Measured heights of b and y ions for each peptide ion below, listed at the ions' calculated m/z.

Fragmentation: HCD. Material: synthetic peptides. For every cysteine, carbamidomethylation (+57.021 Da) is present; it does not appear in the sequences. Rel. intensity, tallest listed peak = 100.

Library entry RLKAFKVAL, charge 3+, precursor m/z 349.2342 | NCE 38
132.102 100 y1
203.139 26 y2
235.166 30 b4++
270.192 85 b2
308.700 5 b5++
372.748 37 b6++
398.287 71 b3
422.282 9 b7++
430.302 14 y4
457.800 4 b8++
469.325 34 b4
577.371 2 y5
616.393 68 b5
744.488 25 b6

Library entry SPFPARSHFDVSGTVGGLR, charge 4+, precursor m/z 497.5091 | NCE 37
173.116 2 y3++
175.119 22 y1
185.092 20 b2
288.203 3 y2
332.160 8 b3
345.224 11 y3
402.246 100 y4
440.725 4 b8++
500.250 4 b5
501.314 19 y5
514.259 4 b9++
529.263 4 b15+++
548.271 2 b16+++
571.773 32 b10++
602.362 3 y6
621.307 7 b11++
656.352 5 b6
659.383 4 y7
664.823 2 b12++
693.333 3 b13++
746.416 4 y8
880.442 6 b8
1142.538 4 b10

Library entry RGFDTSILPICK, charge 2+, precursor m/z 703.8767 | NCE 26
147.113 8 y1
307.143 61 y2
361.198 1 b3
389.198 3 b7++
420.228 4 y3
445.740 8 b8++
476.225 21 b4
494.267 9 b9++
517.280 69 y4
550.809 1 b10++
630.364 10 y5
664.305 3 b6
777.389 20 b7
890.473 100 b8
931.528 11 y8
1100.610 42 b10
1260.641 9 b11

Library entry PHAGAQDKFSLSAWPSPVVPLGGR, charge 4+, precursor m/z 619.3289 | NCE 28
175.119 2 y1
235.119 12 b2
250.153 26 y5++
289.162 5 y3
299.687 7 y6++
306.156 2 b3
397.748 54 y8++
402.246 6 y4
403.201 1 b8++
434.215 2 b5
441.264 3 y9++
476.735 2 b9++
489.790 26 y10++
499.299 100 y5
499.581 5 b14+++
520.251 1 b10++
531.932 2 b15+++
560.943 5 b16+++
562.273 3 b6
576.793 4 b11++
582.830 3 y11++
593.293 4 b17+++
598.367 24 y6
620.309 15 b12++
626.316 2 b18+++
655.828 50 b13++
677.300 6 b7
697.436 8 y7
748.868 55 b14++
794.488 51 y8
797.394 2 b15++
805.395 2 b8
840.910 15 b16++
881.520 10 y9
938.971 11 b18++
978.573 13 y10
988.505 2 b19++
1152.580 1 b11
1310.649 3 b13
1496.728 3 b14

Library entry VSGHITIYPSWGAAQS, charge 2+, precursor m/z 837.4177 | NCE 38
106.050 15 y1
234.108 38 y2
305.146 9 y3
381.188 100 b4
494.272 74 b5
595.320 74 b6
708.404 69 b7
803.368 6 y8
871.467 77 b8
1055.552 12 b10

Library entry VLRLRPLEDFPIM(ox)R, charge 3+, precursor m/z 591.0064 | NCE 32
175.119 20 y1
213.160 3 b2
266.649 4 y4++
319.727 10 b5++
322.154 1 y2
340.183 2 y5++
369.261 3 b3
435.238 1 y3
489.316 8 b8++
532.291 11 y4
546.830 100 b9++
620.364 24 b10++
638.446 2 b5
668.890 7 b11++
679.360 18 y5
701.879 5 y11++
725.432 21 b12++
794.387 4 y6
798.950 4 b13++
923.429 2 y7

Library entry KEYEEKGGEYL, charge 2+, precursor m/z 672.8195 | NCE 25
132.102 6 y1
258.145 15 b2
295.165 40 y2
421.208 15 b3
525.741 20 b9++
538.251 5 y5
550.251 16 b4
607.272 100 b10++
666.346 16 y6
679.293 20 b5
795.388 23 y7
807.388 23 b6
864.410 6 b7
921.431 4 b8
924.431 18 y8
1050.474 40 b9
1087.494 92 y9
1213.537 7 b10
1216.537 73 y10

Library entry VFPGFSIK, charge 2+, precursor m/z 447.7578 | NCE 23
147.113 1 y1
247.144 28 b2
324.689 68 y6++
344.197 1 b3
347.229 1 y3
398.224 4 y7++
494.297 1 y4
551.319 3 y5
648.372 100 y6
795.440 3 y7

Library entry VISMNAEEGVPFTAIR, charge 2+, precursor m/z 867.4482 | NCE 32
175.119 12 y1
213.160 19 b2
288.203 4 y2
300.192 21 b3
359.240 6 y3
431.232 1 b4
460.288 6 y4
545.275 2 b5
607.356 3 y5
616.312 4 b6
704.409 100 y6
745.355 1 b7
803.477 7 y7
860.499 42 y8
874.398 1 b8
931.419 1 b9
989.541 31 y9
1030.487 1 b10
1118.584 32 y10
1189.621 21 y11
1303.664 21 y12
1434.705 4 y13
1521.737 14 y14